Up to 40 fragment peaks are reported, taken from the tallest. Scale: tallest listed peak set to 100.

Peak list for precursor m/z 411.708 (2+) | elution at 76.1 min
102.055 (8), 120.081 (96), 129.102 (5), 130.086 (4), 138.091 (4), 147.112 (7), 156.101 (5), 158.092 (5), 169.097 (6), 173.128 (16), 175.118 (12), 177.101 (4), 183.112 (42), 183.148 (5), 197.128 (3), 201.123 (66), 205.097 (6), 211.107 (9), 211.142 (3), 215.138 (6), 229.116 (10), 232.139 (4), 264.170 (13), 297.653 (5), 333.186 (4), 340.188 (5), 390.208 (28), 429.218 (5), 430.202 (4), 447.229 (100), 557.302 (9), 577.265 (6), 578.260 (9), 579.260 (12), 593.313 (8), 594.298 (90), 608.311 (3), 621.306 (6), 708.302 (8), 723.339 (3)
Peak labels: {"y1": 175.118, "y2": 232.139, "y3": 333.186, "y4": 390.208, "y5": 447.229, "y6": 594.298, "y6²⁺": 297.653, "b2": 229.116, "y1-NH3": 158.092, "y5-H2O": 429.218, "y5-NH3": 430.202, "y6-NH3": 577.265, "b2-H2O": 211.107, "a1": 102.055, "a2": 201.123, "int(FG-CO)": 177.101, "int(FG)": 205.097, "imm F": 120.081}
Match: EVFGGTGR, secure, 99%
Mods: none
Molecular formula: C35H55N11O12
Matched intensity: 72%
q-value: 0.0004
Precursor neutral mass: 821.401 Da
Stretches of unproven order: E1-V2

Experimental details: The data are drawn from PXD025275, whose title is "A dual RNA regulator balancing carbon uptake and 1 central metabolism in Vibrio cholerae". Material from Vibrio cholerae O1 biovar El Tor str. N16961 was analysed. Sample details: material: cell lysate immunoprecipitate; genotype: wild type with SPA-tagged vcdP over-expression plasmid; treatment: anti-FLAG pull-down; medium: LB; time: mid-log phase. The protease here was trypsin. Instrument = Q Exactive Plus; fragmentation = HCD.